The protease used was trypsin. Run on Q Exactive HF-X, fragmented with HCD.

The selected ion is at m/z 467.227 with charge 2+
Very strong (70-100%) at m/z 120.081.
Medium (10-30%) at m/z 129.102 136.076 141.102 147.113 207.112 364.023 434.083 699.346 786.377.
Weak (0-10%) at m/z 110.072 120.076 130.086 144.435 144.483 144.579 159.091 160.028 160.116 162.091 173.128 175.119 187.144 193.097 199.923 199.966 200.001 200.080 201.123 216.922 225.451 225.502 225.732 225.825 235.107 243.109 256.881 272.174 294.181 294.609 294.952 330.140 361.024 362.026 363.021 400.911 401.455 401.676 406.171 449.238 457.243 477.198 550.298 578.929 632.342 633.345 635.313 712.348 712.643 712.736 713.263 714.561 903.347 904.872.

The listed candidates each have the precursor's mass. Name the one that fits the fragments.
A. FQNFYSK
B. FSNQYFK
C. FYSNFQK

B, sequence FSNQYFK. Number of matched b and y ions: 2 for A, 6 for B and 2 for C.

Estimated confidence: 0.98
Assigned peaks: F immonium 120.081, y1-H2O 129.102, y1-NH3 130.086, Y immonium 136.076, y1 147.113, a2 207.112, b2 235.107, int. NQ 243.109, y2 294.181, int. SNQ 330.140, int. NQY 406.171, y3 457.243, y5 699.346, y6 786.377